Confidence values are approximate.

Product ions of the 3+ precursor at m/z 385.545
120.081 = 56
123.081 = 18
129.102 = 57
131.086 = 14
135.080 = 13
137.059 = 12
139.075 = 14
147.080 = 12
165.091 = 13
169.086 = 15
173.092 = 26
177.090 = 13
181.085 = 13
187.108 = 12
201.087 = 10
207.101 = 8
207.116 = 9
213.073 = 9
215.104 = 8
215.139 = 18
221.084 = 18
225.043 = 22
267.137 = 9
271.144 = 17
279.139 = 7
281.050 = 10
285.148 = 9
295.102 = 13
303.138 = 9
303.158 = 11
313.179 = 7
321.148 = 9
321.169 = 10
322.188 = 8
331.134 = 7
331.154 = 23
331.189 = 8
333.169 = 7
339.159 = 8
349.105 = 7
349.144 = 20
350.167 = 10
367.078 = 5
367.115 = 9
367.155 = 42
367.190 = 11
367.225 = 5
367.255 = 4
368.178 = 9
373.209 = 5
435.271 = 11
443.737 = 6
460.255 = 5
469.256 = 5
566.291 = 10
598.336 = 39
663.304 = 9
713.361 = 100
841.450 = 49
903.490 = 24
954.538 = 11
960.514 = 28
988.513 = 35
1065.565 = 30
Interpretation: AELKDYLRF, probability 99%
Molecular formula: C54H83N13O15 | Intensity explained: 33% | Bonds covered: 6 of 8 | Protein's organism: Homo sapiens
Identified fragments:
* 120.081 = Imm-F
* 173.092 = a2
* 201.087 = b2
* 322.188 = y2
* 435.271 = y3
* 469.256 = y7-NH3^2+
* 598.336 = y4
* 713.361 = y5
* 841.450 = y6
* 954.538 = y7
* 1065.565 = y8-H2O

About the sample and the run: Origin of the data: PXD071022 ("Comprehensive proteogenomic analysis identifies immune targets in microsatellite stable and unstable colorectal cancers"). Sample organism: Homo sapiens. Conditions of this sample: material: primary tumor tissue (sigmoid colon); clinical group: colon adenocarcinoma; extract: HLA class I peptides (W6/32 immunoprecipitation). Prep note: protease digestion skipped. Instrument of acquisition: Orbitrap Ascend.